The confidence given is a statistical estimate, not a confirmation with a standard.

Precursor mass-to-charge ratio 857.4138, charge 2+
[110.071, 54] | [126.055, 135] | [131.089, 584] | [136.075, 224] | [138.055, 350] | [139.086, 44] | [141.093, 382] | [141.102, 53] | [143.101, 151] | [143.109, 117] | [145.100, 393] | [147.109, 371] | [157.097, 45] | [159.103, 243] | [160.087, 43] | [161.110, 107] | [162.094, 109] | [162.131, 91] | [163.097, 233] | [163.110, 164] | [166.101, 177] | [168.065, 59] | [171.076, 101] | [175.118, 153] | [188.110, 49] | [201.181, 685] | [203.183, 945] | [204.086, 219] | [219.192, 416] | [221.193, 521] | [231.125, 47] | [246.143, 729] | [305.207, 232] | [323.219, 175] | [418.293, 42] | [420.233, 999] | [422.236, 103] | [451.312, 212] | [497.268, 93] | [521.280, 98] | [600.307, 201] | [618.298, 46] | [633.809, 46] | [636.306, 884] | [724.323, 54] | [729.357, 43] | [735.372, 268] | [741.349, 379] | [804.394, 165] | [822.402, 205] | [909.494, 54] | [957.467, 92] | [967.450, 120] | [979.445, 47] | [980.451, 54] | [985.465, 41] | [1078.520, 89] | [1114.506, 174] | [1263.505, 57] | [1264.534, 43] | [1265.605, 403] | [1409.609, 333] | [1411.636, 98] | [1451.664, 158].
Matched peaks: 451.312 (y1); 600.307 (y2); 729.357 (y3); 979.445 (y5); 1078.520 (y6); 420.233 (b1); 521.280 (b2); 636.306 (b3); 735.372 (b4); 822.402 (b5); 985.465 (b6); 1114.506 (b7); 1263.505 (b8); 618.298 (b3-H2O); 804.394 (b5-H2O); 967.450 (b6-H2O); 957.467 (a6); 136.075 (Imm-Y); 305.207 (cleaved tag); 980.451 (y5 isotope)
Assignment: (itraq8)-DTDVSYEC(mmts)K(itraq8)
Confidence in the match: confident
Modifications: an iTRAQ 8-plex tag on the N-terminus, methylthio (MMTS) blocking on C8 and an iTRAQ 8-plex tag on K9; Calculated monoisotopic mass: 1712.8211 Da; Error: -4.7 ppm; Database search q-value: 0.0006; Neutral mass: 1712.813 Da; Order taken from the database: none

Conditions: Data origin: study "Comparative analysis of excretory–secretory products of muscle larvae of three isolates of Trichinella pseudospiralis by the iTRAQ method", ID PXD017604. This sample is of Trichinella pseudospiralis origin. Proteolytic enzyme: trypsin. For these measurements the instrument was Q Exactive.